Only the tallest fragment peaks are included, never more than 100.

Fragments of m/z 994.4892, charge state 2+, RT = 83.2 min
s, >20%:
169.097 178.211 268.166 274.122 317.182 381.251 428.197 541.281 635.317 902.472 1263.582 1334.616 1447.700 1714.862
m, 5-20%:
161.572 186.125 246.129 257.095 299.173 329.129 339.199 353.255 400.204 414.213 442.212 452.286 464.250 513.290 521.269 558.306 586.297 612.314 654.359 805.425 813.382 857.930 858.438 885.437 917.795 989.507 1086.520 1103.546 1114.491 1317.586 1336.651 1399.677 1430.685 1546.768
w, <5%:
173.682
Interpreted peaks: internal-PA 169.097; y2-H2O 186.125; a2 246.129; internal-PAV 268.166; b2 274.122; y3-H2O 299.173; y3 317.182; internal-C[Carbamidomethyl]PA 329.129; internal-PAVI 381.251; internal-C[Carbamidomethyl]PAV 428.197; b4 442.212; internal-PAVIA 452.286; y4 464.250; a5 513.290; y5 521.269; b5 541.281; internal-PGINGF 586.297; internal-PAVIAC[Carbamidomethyl] 612.314; y6 635.317; b6 654.359; y8 805.425; y17²⁺ 857.930; y17²⁺ iso1 858.438; b8 885.437; y9 902.472; y10 989.507; b10 1086.520; y11 1103.546; y12 1263.582; y13-NH3 1317.586; y13 1334.616; b13-NH3 1336.651; y14-NH3 1430.685; y14 1447.700; y15 1546.768; y17 1714.862
Suggested sequence: IC[Carbamidomethyl]PAVIAC[Carbamidomethyl]NSPGINGFP[Oxidation]GK (0.75); else other (0.25)
Measured neutral mass: 1986.964 Da

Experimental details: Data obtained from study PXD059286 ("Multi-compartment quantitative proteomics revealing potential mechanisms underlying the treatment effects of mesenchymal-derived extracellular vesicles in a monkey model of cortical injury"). The biological source of the sample is Macaca mulatta. Experimental condition: material: depleted plasma; health: cortical injury of primary motor cortex; time: 14 days after injury (before second infusion). Proteins were digested with trypsin. The measurements used Orbitrap Fusion Lumos as the mass spectrometer and HCD for fragmentation.